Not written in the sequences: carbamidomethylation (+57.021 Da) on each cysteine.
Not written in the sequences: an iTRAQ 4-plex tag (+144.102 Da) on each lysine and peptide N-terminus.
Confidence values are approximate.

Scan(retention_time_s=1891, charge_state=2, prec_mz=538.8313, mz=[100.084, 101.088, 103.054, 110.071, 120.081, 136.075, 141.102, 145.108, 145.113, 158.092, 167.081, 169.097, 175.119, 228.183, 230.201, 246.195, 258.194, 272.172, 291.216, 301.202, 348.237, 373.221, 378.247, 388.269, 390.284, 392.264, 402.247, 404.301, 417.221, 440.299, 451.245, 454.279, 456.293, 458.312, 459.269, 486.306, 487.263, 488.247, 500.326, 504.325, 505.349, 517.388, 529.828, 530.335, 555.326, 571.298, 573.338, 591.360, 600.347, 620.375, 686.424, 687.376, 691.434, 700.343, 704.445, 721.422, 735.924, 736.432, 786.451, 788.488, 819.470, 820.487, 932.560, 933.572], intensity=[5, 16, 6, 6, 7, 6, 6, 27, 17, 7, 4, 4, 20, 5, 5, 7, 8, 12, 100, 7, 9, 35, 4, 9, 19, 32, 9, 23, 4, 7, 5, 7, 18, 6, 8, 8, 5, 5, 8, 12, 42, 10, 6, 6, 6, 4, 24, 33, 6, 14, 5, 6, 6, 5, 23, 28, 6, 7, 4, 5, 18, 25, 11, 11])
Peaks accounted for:
291.216  y1 +K
390.284  y2 +V
504.325  y3 +N
591.360  y4 +S
704.445  y5 +I
819.470  y6 +D
258.194  b1 +I
373.221  b2 +D
486.306  b3 +I
573.338  b4 +S
687.376  b5 +N
786.451  b6 +V
555.326  b4-H2O
230.201  a1
458.312  a3
529.828  precursor-H2O^2
145.108  cleaved tag
Best hit: IDISNVK
Confidence: possible, 50%
Next best: LDISNVK (possible, 50%)
I/L variants: identical fragment masses.

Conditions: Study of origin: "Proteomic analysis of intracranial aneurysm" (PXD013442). The sample originates from Homo sapiens. Experimental condition: material: brain vessel tissue; groups in itraq mix: control and three intracranial aneurysm subgroups (pooled). Protease for the digest: trypsin. Fragmentation: HCD; instrument: LTQ Orbitrap.